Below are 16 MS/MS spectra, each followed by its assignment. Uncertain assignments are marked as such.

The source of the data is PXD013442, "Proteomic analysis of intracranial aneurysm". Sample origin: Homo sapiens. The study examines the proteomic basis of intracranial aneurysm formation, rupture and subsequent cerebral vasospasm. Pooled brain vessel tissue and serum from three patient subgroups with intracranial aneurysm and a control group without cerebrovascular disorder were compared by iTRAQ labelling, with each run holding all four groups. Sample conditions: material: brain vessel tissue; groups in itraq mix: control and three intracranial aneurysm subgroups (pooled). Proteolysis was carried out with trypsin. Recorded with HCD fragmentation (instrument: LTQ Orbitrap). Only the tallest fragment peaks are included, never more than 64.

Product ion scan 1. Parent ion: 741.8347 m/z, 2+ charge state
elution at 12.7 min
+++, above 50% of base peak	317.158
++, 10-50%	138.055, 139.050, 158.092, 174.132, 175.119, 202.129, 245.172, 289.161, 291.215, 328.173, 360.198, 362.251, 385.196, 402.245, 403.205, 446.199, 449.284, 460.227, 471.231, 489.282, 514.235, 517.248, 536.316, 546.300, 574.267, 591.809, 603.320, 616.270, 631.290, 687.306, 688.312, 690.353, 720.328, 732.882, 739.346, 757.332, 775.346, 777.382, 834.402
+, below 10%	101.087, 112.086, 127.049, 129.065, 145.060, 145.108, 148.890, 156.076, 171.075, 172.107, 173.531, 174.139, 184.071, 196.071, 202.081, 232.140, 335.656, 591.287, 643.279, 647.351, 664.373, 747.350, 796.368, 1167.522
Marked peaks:
112.086: immonium R-17
145.108: intact tag
158.092: y1-17
175.119: y1
202.129: b1
289.161: a2
317.158: b2
471.231: b4
616.270: y5
739.346: b7
Peptide call: [+144.1021]-GDPGNPGQD[-18.0106]SQER
Match confidence: toss-up
Other possibilities: [+144.1021]-GDPGNPGQDSQE[-18.0106]R (long shot); [+144.1021]-GDPGNPGQDS[-18.0106]QER (long shot)
The fragments leave the site open.
Protein: Collagen alpha-3(VI) chain (COL6A3, P12111); Position in protein: 2155-2167

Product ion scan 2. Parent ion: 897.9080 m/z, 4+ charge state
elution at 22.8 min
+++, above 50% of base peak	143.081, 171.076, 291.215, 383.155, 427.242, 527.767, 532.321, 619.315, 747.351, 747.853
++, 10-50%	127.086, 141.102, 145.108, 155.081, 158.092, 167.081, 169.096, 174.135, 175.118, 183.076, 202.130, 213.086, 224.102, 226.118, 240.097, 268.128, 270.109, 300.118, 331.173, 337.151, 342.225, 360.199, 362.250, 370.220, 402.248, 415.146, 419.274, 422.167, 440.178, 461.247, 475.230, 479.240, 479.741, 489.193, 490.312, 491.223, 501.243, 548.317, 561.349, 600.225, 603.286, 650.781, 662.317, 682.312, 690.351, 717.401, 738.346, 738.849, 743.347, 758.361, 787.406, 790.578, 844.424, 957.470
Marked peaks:
145.108: intact tag
158.092: y1-17
174.135: a1
175.118: y1
202.130: b1
226.118: internal PAG
268.128: internal P[+15.9949]GP
270.109: internal GPD
300.118: internal P[+15.9949]GE
342.225: a3
360.199: y3
370.220: b3
383.155: internal P[+15.9949]GPD
415.146: internal DP[+15.9949]GE
427.242: b4
440.178: internal P[+15.9949]GPDG
461.247: y4
479.240: y10^2
479.741: y10^2 M+1
527.767: y11^2
600.225: internal P[+15.9949]GEDGQ
619.315: y6
662.317: y14^2
682.312: y15-17^2
690.351: y7
738.346: y16-18^2
738.849: y16-18^2 M+1
747.351: y16^2
747.853: y16^2 M+1
787.406: y8
844.424: y9
957.470: y10
Peptide call: [+144.1021]-GPAGP[+15.9949]P[+15.9949]GGP[+15.9949]GDK[+144.1021]GDP[+15.9949]GEDGQP[+15.9949]GPDGPP[+15.9949]GPAGTTGQR
Match confidence: long shot

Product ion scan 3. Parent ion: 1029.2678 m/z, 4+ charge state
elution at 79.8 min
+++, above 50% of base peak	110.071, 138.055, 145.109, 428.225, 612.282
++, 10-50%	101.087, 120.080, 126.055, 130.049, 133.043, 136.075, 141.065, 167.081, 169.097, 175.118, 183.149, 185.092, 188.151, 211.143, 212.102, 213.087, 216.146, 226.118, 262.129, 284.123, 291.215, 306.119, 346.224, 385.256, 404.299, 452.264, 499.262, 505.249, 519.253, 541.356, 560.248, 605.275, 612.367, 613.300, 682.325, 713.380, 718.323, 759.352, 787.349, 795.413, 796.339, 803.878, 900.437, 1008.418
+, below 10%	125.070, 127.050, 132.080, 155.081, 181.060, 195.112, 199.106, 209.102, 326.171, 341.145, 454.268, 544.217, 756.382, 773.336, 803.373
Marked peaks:
110.071: immonium H
133.043: immonium C(cam)
145.109: intact tag
175.118: y1
188.151: a1
216.146: b1
284.123: internal PDA
326.171: internal PDL
341.145: internal PDAG
385.256: y3
428.225: b3
499.262: b4
519.253: b9^2
541.356: y4
544.217: internal PTGC[+57.0215]Q
612.282: b11^2
612.367: y10^2
613.300: b6
718.323: b13^2
759.352: a7
787.349: b7
803.373: b15^2
803.878: b15^2 M+1
900.437: b8
Peptide call: [+144.1021]-APDAGGC[+71.0371]LHADPDLGVLC[+57.0215]PTGC[+57.0215]QLQEALLQQERPIR
Match confidence: toss-up

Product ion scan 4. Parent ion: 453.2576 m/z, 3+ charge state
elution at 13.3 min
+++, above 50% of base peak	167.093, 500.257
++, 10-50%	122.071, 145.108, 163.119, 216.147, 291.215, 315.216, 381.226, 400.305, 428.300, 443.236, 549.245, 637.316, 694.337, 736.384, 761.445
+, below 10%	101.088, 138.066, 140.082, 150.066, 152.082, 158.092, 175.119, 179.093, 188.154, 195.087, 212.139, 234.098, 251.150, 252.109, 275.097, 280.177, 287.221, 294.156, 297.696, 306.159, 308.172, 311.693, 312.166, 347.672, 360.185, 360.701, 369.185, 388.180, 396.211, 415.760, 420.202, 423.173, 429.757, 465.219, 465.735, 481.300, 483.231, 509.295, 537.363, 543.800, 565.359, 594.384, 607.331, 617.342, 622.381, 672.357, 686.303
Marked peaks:
145.108: intact tag
158.092: y1-17
167.093: internal HG-28
175.119: y1
188.154: a1
195.087: internal HG
216.147: b1
252.109: internal HGG
280.177: internal LH[+57.0215]-28
287.221: a2
294.156: internal H[+57.0215]V
308.172: internal LH[+57.0215]
311.693: b4^2
312.166: y3-17
315.216: b2
360.185: y8-17^2
369.185: y4-17
400.305: a3
428.300: b3
429.757: b6^2
443.236: y5
465.735: y9^2
483.231: y6-17
500.257: y6
543.800: b10^2
594.384: a4
622.381: b4
637.316: y7
736.384: y8
Peptide call: [+144.1021]-AVLH[+57.0215]VHGGGGPR
Match confidence: likely

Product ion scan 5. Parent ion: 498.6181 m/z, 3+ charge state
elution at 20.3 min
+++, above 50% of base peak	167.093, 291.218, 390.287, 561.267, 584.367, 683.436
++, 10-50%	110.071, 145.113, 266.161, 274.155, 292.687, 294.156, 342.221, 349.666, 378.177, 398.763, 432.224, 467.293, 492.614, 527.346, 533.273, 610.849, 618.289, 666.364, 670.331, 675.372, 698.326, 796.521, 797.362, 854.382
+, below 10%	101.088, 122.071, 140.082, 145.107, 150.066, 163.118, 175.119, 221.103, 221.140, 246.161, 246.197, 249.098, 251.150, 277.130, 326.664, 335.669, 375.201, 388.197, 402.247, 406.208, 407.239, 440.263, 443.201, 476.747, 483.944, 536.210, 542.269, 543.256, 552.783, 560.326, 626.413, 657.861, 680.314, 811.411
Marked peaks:
110.071: immonium H
246.161: a1
251.150: internal HL
266.161: internal VH[+57.0215]-28
274.155: b1
291.218: y1
292.687: y3^2
294.156: internal VH[+57.0215]
342.221: y4^2
349.666: b5^2
375.201: b2
390.287: y2
398.763: y5^2
406.208: b6^2
432.224: b3
467.293: y6^2
492.614: precursor-18^3
533.273: a4
543.256: b4-18
552.783: b8^2
560.326: y8^2
561.267: b4
584.367: y3
610.849: y9^2
670.331: a5
680.314: b5-18
683.436: y4
698.326: b5
796.521: y5
811.411: b6
Peptide call: [+144.1021]-ETGEHLVH[+57.0215]VK[+144.1021]
Match confidence: very likely
Intensity explained: 69%; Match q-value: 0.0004; Protein: Filamin-A (FLNA, P21333); Position in protein: 2015-2024

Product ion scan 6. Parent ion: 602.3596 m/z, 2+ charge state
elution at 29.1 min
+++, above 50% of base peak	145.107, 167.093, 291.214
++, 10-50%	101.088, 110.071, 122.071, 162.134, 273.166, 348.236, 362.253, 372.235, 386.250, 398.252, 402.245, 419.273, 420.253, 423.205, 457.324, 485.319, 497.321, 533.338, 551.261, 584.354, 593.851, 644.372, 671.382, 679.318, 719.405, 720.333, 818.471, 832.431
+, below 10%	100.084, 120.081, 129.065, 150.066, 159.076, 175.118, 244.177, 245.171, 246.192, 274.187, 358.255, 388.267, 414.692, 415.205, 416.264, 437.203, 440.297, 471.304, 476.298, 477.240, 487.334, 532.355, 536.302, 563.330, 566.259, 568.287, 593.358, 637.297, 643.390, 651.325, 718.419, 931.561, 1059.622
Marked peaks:
145.107: intact tag
245.171: a1
273.166: b1
274.187: y1-17
291.214: y1
358.255: a2
386.250: b2
402.245: y2-18
420.253: y2
457.324: a3
485.319: b3
533.338: y3
593.358: precursor-18^2
593.851: precursor-17^2
643.390: a4
671.382: b4
719.405: y4
818.471: y5
931.561: y6
Peptide call: [+144.1021]-QLVE[+57.0215]IEK[+144.1021]
Match confidence: very likely
Intensity explained: 46%; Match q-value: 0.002

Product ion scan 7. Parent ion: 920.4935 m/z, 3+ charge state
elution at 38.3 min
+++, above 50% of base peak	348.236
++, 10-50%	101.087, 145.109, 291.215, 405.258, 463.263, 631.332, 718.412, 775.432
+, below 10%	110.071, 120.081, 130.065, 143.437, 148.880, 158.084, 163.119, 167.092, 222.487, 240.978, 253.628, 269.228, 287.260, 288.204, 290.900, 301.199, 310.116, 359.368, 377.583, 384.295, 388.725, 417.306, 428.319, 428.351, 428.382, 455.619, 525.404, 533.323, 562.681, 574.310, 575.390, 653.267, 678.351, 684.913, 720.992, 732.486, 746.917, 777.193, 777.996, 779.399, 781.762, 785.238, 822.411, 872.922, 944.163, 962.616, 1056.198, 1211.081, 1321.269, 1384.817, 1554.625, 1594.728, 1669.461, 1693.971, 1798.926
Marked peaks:
120.081: immonium F
145.109: intact tag
291.215: y1
348.236: y2
417.306: b1
463.263: y3
533.323: internal PYK[+144.1021]
575.390: a2
678.351: y5
718.412: b7^2
746.917: b8^2
775.432: b3
779.399: y6
Peptide call: [+144.1021]-K[+144.1021]WD[+57.0215]PYK[+144.1021]QGFGNVATNTDGK[+144.1021]
Match confidence: likely

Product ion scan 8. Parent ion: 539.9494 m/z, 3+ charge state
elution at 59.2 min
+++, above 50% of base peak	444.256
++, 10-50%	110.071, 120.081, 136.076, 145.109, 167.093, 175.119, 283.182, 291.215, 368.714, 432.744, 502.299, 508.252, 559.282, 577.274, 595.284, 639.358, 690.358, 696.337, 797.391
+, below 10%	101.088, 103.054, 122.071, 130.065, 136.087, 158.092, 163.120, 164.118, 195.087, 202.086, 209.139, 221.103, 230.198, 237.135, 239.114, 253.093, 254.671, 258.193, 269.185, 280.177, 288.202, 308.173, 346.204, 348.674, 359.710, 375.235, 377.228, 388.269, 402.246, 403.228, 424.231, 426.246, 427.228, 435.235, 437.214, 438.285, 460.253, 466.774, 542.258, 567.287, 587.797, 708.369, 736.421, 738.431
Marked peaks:
110.071: immonium H
136.076: immonium Y
145.109: intact tag
158.092: y1-17
175.119: y1
221.103: internal TH-18
239.114: internal TH
253.093: internal HD
280.177: a1
288.202: y2
308.173: b1
348.674: y6^2
375.235: y3
426.246: y4-18
427.228: y4-17
437.214: b2
444.256: y4
508.252: b3
542.258: y5-17
559.282: y5
567.287: a4
577.274: b4-18
587.797: b9^2
595.284: b4
690.358: b5-18
696.337: y6
708.369: b5
797.391: y7
Peptide call: [+144.1021]-YEASILTHDS[-18.0106]SIR
Match confidence: very likely
Other possibilities: [+144.1021]-YEASILTHDSS[-18.0106]IR (long shot)
The fragments leave the site open.
Intensity explained: 63%; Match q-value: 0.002; Protein: Fibrinogen gamma chain (FGG, P02679); Position in protein: 122-134

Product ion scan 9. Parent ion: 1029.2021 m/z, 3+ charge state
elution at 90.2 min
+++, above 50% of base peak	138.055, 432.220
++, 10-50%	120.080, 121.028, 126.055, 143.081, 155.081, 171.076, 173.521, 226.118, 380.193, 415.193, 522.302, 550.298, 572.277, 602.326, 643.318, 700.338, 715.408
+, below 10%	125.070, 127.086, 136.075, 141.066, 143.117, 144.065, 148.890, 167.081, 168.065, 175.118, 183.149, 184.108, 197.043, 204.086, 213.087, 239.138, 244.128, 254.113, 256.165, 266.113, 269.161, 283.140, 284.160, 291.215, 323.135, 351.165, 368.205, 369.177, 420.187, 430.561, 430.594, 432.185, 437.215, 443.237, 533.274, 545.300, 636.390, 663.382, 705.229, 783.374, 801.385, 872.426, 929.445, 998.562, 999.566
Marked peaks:
175.118: y1
226.118: internal AGP
283.140: internal GPQ
284.160: internal P[+15.9949]GI
368.205: b3-18
369.177: internal PGTP[+15.9949]
415.193: y4-17
432.220: y4
443.237: b4
545.300: y5
572.277: b5
602.326: y6
643.318: b6
700.338: b7
715.408: y7
783.374: b8-18
801.385: b8
872.426: b9
929.445: b10
998.562: y10
Peptide call: [+144.1021]-GPSGEAGTAGPPGTP[+15.9949]GPQGLLGAP[+15.9949]GILGLP[+15.9949]GSR
Match confidence: long shot
Other possibilities: [+144.1021]-GPSGEAGTAGPP[+15.9949]GTPGPQGLLGAP[+15.9949]GILGLP[+15.9949]GSR (long shot)
The fragments leave the site open.

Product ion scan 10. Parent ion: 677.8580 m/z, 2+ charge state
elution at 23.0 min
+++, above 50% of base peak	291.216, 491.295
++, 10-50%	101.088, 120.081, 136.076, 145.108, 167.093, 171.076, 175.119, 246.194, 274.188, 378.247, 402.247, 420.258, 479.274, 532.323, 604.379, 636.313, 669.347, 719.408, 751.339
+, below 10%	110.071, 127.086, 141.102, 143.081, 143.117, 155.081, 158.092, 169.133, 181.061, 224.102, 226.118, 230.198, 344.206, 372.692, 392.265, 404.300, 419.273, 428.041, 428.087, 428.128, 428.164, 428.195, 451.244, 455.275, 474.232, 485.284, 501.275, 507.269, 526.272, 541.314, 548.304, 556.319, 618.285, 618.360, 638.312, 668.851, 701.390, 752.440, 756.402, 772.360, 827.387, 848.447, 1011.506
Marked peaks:
136.076: immonium Y
145.108: intact tag
274.188: y1-17
291.216: y1
344.206: b2
402.247: y2-18
420.258: y2
479.274: a3
491.295: y3
507.269: b3
604.379: y4
636.313: b4
668.851: precursor-18^2
669.347: precursor-17^2
701.390: y5-18
719.408: y5
751.339: b5
848.447: y6
1011.506: y7
Peptide call: [+144.1021]-AQYEDIAQ[+0.9840]K[+144.1021]
Match confidence: near certain
Intensity explained: 54%; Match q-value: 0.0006; Protein: Keratin, type II cytoskeletal 1 (KRT1, P04264); Position in protein: 356-364

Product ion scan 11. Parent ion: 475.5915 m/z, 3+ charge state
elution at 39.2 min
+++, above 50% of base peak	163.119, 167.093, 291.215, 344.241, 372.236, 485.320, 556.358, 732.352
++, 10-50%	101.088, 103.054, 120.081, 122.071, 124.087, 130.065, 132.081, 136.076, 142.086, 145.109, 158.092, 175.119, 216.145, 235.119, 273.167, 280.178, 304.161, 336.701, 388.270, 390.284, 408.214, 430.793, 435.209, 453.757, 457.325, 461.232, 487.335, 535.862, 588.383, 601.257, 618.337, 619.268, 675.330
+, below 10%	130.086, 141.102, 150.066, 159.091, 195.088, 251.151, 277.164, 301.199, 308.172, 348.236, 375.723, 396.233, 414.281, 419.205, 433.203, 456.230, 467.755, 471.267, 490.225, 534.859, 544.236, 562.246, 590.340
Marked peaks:
145.109: intact tag
158.092: y1-17
175.119: y1
216.145: b1
273.167: b2
304.161: y2
344.241: a3
372.236: b3
375.723: b6^2
433.203: y3
435.209: y6^2
457.325: a4
485.320: b4
544.236: y4-18
556.358: b5
562.246: y4
675.330: y5
Peptide call: [+144.1021]-AGVLAH[+57.0215]LEEER
Match confidence: long shot
Other possibilities: [+144.1021]-AGVLAHLEE[+57.0215]ER (long shot); [+144.1021]-AGVLAHLE[+57.0215]EER (long shot)
The fragments leave the site open.

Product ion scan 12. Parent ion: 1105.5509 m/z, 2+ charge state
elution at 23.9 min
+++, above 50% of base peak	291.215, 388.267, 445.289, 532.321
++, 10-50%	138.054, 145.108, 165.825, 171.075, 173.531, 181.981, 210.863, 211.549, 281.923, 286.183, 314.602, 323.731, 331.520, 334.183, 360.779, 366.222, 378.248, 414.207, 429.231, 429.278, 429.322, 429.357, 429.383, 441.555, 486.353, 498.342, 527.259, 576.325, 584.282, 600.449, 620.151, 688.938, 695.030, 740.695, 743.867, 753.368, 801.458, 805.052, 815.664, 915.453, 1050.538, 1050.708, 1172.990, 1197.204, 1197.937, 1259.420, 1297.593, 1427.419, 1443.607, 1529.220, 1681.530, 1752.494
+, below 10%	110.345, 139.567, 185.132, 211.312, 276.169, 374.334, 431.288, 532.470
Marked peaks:
145.108: intact tag
291.215: y1
388.267: y2
414.207: b3
445.289: y3
527.259: b4
532.321: y4
584.282: b5
801.458: y7
Peptide call: [+144.1021]-DGPP[+15.9949]GPAGNTGAP[+15.9949]GSP[+15.9949]GVSGPK[+144.1021]
Match confidence: long shot

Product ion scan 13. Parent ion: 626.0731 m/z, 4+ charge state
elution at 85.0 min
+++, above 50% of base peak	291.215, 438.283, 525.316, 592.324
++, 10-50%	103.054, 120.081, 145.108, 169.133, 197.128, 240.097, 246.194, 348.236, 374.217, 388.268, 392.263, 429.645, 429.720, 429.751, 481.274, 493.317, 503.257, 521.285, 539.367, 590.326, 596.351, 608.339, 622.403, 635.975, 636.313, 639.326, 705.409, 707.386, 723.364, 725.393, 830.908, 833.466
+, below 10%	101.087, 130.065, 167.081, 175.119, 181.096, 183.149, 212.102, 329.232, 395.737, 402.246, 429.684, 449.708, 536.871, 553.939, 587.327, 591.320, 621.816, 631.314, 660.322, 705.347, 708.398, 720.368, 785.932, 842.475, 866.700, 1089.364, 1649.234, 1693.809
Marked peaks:
120.081: immonium F
145.108: intact tag
291.215: y1
329.232: b2
438.283: y2
525.316: y3
539.367: b4
596.351: y4
621.816: precursor-17^4
622.403: b5-18
631.314: y11^2
842.475: b7
Peptide call: [+144.1021]-LAPITSDPTEATAVGAVEASFK[+144.1021] with a calcium ion in place of two protons (+37.947 Da); the site is not settled
Match confidence: toss-up

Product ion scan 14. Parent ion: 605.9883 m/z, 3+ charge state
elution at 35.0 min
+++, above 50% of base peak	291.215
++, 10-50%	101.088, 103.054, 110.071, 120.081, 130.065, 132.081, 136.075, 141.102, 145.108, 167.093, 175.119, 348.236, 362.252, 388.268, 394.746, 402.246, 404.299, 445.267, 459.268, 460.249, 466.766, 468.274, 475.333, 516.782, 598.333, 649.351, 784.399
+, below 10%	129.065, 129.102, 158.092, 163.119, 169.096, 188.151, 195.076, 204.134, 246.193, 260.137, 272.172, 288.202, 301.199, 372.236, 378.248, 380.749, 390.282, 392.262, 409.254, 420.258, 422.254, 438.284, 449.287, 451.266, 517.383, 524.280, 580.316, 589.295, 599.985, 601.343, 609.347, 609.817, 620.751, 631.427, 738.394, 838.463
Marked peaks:
120.081: immonium F
136.075: immonium Y
145.108: intact tag
158.092: y1-17
175.119: y1
288.202: y2
394.746: b5^2
451.266: y3
459.268: b6^2
516.782: b7^2
598.333: y4
599.985: precursor-18^3
609.817: b9^2
784.399: y6
Peptide call: [+144.1021]-IK[+144.1021]SGNEN[+0.9840]GEFYLR
Match confidence: very likely
Intensity explained: 31%; Protein: EGF-containing fibulin-like extracellular matrix protein 1 (EFEMP1, Q12805); Position in protein: 428-440

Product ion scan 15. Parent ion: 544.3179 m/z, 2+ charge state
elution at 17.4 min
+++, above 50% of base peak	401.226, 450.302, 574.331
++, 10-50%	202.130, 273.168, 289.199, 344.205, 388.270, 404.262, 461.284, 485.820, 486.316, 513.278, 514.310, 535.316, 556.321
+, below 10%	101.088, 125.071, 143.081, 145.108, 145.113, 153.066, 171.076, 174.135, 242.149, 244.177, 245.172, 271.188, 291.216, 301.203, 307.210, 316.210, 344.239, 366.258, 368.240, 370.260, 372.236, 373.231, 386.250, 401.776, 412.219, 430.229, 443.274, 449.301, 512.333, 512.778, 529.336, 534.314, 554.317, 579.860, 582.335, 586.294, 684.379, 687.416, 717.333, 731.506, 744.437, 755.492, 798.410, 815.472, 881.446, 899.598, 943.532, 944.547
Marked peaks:
143.081: internal AA
145.108: intact tag
171.076: internal P[+15.9949]G
174.135: a1
202.130: b1
242.149: internal AGL
245.172: a2
273.168: b2
291.216: y1
316.210: a3
344.205: b3
373.231: a4
386.250: y2-18
401.226: b4
404.262: y2
443.274: y3-18
461.284: y3
486.316: a5
514.310: b5
535.316: precursor-18^2
556.321: y4-18
574.331: y4
684.379: b7
687.416: y5
744.437: y6
815.472: y7
Peptide call: [+144.1021]-GAAGLP[+15.9949]GP[+15.9949]K[+144.1021]
Match confidence: very likely
Intensity explained: 65%; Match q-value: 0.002; Protein: Collagen alpha-1(I) chain (COL1A1, P02452); Position in protein: 734-742

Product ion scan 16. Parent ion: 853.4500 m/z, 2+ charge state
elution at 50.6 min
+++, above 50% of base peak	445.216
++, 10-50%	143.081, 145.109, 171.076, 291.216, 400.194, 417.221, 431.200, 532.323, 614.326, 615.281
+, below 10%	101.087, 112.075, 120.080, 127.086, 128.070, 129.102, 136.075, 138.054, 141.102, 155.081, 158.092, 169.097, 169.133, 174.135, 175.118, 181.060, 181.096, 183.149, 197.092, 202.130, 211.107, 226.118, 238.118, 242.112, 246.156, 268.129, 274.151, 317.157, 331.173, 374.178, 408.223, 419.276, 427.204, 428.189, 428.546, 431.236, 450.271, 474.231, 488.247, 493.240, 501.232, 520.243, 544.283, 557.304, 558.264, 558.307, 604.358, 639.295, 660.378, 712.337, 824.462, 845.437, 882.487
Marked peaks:
145.109: intact tag
158.092: y1-17
175.118: y1
246.156: a1
268.129: internal P[+15.9949]GP
274.151: b1
331.173: b2
417.221: a3
427.204: b3-18
428.189: b3-17
445.216: b3
557.304: y5
558.264: b4
614.326: y6
615.281: b5
712.337: b6
824.462: y8
Peptide call: [+144.1021]-EGNP[+15.9949]GPLGPIGP[+15.9949]P[+15.9949]GVR
Match confidence: likely